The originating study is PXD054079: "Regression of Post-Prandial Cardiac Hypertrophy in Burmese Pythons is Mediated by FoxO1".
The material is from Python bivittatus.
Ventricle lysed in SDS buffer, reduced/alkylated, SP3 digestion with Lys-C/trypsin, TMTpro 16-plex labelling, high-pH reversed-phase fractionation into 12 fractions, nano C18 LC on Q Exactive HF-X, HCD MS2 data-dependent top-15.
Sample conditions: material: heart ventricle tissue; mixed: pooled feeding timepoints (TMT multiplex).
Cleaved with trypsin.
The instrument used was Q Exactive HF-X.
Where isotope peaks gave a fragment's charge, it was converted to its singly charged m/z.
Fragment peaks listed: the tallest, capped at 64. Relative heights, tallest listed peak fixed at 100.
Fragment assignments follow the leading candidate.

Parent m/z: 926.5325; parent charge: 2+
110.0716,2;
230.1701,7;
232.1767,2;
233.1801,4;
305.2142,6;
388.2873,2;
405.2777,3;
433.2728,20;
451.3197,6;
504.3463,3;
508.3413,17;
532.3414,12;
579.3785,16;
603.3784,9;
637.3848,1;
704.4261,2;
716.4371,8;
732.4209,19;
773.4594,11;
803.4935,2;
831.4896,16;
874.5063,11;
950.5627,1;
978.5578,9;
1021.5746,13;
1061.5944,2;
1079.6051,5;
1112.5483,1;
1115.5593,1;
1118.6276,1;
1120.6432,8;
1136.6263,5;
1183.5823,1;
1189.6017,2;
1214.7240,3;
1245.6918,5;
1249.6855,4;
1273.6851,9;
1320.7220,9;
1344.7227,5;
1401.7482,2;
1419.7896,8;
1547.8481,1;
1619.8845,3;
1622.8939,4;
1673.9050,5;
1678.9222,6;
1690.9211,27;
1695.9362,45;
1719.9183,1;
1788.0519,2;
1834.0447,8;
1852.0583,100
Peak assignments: {"451.3197": "y1 +K[+304.2071]", "508.3413": "y2 +G", "579.3785": "y3 +A", "716.4371": "y4 +H", "773.4594": "y5 +G", "874.5063": "y6 +T", "1021.5746": "y7 +F", "1120.6432": "y8 +V", "1249.6855": "y9 +E", "1320.7220": "y10 +A", "1419.7896": "y11 +V", "433.2728": "b1 +[+304.2071]-Q", "532.3414": "b2 +V", "603.3784": "b3 +A", "732.4209": "b4 +E", "831.4896": "b5 +V", "978.5578": "b6 +F", "1079.6051": "b7 +T", "1136.6263": "b8 +G", "1273.6851": "b9 +H", "1344.7227": "b10 +A", "1401.7482": "b11 +G", "1061.5944": "b7-18", "405.2777": "a1", "504.3463": "a2", "704.4261": "a4", "803.4935": "a5", "950.5627": "a6", "1245.6918": "a9", "1852.0583": "parent", "110.0716": "imm(H)", "305.2142": "tag ion"}
Likeliest peptide: [+304.2071]-QVAEVFTGHAGK[+304.2071]
P(correct): 0.99
PTMs: a TMTpro tag on the N-terminus and a TMTpro tag on K12; Chemical formula: C71[13C]14H136N18[15N]4O23; Theoretical neutral mass: 1851.0500 Da; Mass error: +0.3 ppm; Protein match: ATP synthase subunit beta (ATP5F1B, A0A9F2N623); Residues: 471-482; Protein's organism: Python bivittatus; Specificity: one end was not made by the enzyme; Stretches of unproven order: none